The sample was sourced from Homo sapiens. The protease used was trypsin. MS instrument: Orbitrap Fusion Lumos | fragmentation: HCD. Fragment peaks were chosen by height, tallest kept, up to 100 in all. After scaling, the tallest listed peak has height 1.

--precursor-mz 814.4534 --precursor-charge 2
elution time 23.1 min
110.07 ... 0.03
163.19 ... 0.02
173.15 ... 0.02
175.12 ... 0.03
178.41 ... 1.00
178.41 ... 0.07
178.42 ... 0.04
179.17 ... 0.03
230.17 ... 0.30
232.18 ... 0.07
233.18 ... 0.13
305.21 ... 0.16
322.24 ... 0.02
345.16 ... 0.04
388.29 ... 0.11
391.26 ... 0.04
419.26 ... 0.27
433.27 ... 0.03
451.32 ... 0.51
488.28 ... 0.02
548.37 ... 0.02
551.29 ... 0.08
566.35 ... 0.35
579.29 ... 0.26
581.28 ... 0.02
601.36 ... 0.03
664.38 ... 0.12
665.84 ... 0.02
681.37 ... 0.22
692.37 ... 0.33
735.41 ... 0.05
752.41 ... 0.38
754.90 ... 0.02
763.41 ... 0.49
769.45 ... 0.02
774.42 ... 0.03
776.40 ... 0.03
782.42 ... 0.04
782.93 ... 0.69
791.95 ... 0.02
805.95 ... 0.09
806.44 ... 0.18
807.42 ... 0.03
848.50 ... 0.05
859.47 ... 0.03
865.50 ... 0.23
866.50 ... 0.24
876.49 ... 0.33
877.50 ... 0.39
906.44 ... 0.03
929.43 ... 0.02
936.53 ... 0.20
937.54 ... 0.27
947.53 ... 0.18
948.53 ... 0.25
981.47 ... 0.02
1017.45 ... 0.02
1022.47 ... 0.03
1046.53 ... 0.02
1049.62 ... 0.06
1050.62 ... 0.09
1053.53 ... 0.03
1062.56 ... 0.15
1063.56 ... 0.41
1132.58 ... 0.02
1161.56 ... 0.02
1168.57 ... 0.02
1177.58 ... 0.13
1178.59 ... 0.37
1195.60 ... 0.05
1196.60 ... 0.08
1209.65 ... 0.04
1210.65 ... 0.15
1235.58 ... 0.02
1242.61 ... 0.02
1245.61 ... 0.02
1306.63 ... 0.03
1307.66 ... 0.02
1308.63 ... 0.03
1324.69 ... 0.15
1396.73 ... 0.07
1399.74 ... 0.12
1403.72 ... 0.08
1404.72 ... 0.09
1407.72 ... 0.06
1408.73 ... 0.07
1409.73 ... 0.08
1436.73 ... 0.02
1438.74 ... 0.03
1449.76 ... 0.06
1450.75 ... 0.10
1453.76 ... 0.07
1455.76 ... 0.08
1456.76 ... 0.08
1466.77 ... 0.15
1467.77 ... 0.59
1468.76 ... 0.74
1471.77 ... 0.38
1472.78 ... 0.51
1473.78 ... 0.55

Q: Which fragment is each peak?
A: y(1) +K[TMTpro] 451.32; y(2) +D 566.35; y(3) +D 681.37; y(4) +A 752.41; y(5) +L 865.50; y(6) +A 936.53; y(7) +L 1049.62; y(8) +C[Carbamidomethyl] 1209.65; b(1) +[TMTpro]-N 419.26; b(2) +C[Carbamidomethyl] 579.29; b(3) +L 692.37; b(4) +A 763.41; b(5) +L 876.49; b(6) +A 947.53; b(7) +D 1062.56; b(8) +D 1177.58; b(5)-NH3 859.47; a(1) 391.26; a(2) 551.29; a(3) 664.38; a(4) 735.41; a(5) 848.50; internal C[Carbamidomethyl]LA 345.16; cleaved tag 305.21; y(5) iso1 866.50

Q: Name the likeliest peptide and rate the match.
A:
  [TMTpro]-NC[Carbamidomethyl]LALADDK[TMTpro] [0.99]

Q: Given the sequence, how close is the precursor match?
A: The computed m/z is 814.4521; the error is therefore +1.6 ppm.

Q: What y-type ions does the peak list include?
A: y1, y2, y3, y4, y5, y6, y7 and y8.